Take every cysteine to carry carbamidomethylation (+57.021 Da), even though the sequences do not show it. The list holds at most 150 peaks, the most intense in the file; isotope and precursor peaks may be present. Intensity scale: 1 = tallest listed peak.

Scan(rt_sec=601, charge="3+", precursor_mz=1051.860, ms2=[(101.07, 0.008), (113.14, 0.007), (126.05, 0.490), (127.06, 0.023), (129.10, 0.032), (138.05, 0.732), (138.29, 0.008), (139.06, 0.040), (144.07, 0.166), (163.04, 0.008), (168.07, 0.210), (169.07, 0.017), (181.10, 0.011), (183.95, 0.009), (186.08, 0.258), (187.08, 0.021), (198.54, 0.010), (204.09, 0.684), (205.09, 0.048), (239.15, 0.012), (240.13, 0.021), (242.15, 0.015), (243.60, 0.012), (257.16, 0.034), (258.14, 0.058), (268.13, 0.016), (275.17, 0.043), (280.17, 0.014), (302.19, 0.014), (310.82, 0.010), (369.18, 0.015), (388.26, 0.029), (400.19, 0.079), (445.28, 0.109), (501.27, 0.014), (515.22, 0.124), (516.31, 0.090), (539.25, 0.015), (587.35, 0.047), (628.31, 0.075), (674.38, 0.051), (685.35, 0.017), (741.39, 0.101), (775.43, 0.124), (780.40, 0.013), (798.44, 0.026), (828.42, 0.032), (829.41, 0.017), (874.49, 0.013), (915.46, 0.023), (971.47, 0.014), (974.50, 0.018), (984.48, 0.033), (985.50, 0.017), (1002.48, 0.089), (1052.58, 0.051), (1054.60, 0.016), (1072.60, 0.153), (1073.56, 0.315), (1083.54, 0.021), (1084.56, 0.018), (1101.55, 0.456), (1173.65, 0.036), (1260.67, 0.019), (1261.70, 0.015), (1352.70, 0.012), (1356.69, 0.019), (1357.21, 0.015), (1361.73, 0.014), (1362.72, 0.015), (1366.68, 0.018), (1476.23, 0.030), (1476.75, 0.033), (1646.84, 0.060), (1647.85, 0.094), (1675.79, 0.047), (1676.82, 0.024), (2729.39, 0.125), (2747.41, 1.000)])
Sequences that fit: {"RQDDLISSSVPSTTSTPTVTSAAGLQK, carrying O-linked sugar of composition HexNAc2 (+406.159 Da) at an undetermined site": "90%"}
Precursor neutral mass: 3152.558 Da
What each peak is:
m/z 101.07: immonium Q
m/z 129.10: y1-18
m/z 138.05: HexNAc fragment
m/z 139.06: HexNAc fragment 13C
m/z 144.07: HexNAc fragment
m/z 168.07: HexNAc-2H2O
m/z 169.07: HexNAc-2H2O 13C
m/z 186.08: HexNAc-H2O
m/z 187.08: HexNAc-H2O 13C
m/z 204.09: HexNAc
m/z 205.09: HexNAc 13C
m/z 242.15: LQ internal
m/z 257.16: y2-18
m/z 258.14: y2-17
m/z 275.17: y2
m/z 388.26: y3
m/z 400.19: b3
m/z 445.28: y4
m/z 515.22: b4
m/z 516.31: y5
m/z 587.35: y6
m/z 628.31: b5
m/z 674.38: y7
m/z 741.39: b6
m/z 775.43: y8
m/z 828.42: b7
m/z 829.41: b16-18^2+
m/z 874.49: y9
m/z 915.46: b8
m/z 984.48: b9-18
m/z 1002.48: b9
m/z 1072.60: y11
m/z 1073.56: a10
m/z 1083.54: b10-18
m/z 1101.55: b10
m/z 1173.65: y12
m/z 1260.67: y13
m/z 1361.73: y14
m/z 2747.41: Y0

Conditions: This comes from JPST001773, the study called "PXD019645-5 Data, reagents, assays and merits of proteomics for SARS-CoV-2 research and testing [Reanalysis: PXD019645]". Deep-scale proteomes of cell line models used in SARS-CoV-2 research (Calu-3, Caco-2, ACE2-transfected A549, Vero E6) and proteome changes upon viral infection of Vero E6 cells, reanalysed here. Digestion of the proteins employed trypsin. Instrument used: Orbitrap Fusion Lumos.